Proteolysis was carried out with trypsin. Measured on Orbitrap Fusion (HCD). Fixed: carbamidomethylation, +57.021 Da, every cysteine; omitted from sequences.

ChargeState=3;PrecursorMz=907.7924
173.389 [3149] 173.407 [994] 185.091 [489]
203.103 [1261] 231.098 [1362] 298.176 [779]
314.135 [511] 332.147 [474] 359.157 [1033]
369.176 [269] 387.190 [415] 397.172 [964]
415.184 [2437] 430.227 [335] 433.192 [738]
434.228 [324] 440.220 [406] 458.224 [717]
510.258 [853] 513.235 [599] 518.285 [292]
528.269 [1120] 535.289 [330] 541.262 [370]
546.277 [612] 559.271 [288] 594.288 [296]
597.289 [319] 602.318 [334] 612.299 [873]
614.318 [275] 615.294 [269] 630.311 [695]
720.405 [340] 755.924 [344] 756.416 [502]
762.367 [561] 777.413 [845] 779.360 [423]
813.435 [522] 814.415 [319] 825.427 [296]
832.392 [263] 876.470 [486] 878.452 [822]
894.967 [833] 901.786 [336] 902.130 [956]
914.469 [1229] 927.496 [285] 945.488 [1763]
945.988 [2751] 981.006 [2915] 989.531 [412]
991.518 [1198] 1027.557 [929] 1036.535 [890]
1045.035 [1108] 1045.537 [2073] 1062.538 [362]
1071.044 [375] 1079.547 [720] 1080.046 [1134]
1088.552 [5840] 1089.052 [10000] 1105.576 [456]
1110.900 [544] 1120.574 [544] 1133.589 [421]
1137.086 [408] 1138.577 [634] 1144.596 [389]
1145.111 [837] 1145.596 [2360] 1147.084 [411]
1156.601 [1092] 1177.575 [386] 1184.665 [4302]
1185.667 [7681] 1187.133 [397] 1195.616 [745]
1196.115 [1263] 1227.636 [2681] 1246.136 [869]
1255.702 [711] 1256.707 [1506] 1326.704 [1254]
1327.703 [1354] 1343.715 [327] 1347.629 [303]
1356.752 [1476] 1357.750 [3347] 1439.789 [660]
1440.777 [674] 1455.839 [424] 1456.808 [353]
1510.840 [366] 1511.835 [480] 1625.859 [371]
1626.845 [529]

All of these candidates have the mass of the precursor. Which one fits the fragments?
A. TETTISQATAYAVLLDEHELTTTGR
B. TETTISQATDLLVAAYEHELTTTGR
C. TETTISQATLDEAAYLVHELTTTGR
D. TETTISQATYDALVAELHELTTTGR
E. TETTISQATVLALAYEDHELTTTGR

Candidate D: TETTISQATYDALVAELHELTTTGR.

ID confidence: 99%
Marked peaks: 203.103 is a2; 231.098 is b2; 314.135 is b3-18; 332.147 is b3; 415.184 is b4-18; 433.192 is b4; 518.285 is a5; 528.269 is b5-18; 535.289 is y5; 546.277 is b5; 614.318 is y11(2+); 615.294 is b6-18; 720.405 is y13(2+); 755.924 is y14(2+); 777.413 is y7; 813.435 is y15(2+); 832.392 is b8; 894.967 is y16(2+); 901.786 is precursor-18(3+); 902.130 is precursor-17(3+); 914.469 is y8; 945.488 is y17(2+); 945.988 is y17(2+) isotope; 981.006 is y18(2+); 1027.557 is y9; 1036.535 is y19-17(2+); 1045.035 is y19(2+); 1045.537 is y19(2+) isotope; 1079.547 is y20-18(2+); 1080.046 is y20-17(2+); 1088.552 is y20(2+); 1089.052 is y20(2+) isotope; 1138.577 is y10-18; 1145.111 is y21(2+); 1156.601 is y10; 1195.616 is y22(2+); 1196.115 is y22(2+) isotope; 1227.636 is y11; 1246.136 is y23(2+); 1326.704 is y12; 1327.703 is y12 isotope; 1439.789 is y13; 1510.840 is y14; 1511.835 is y14 isotope; 1625.859 is y15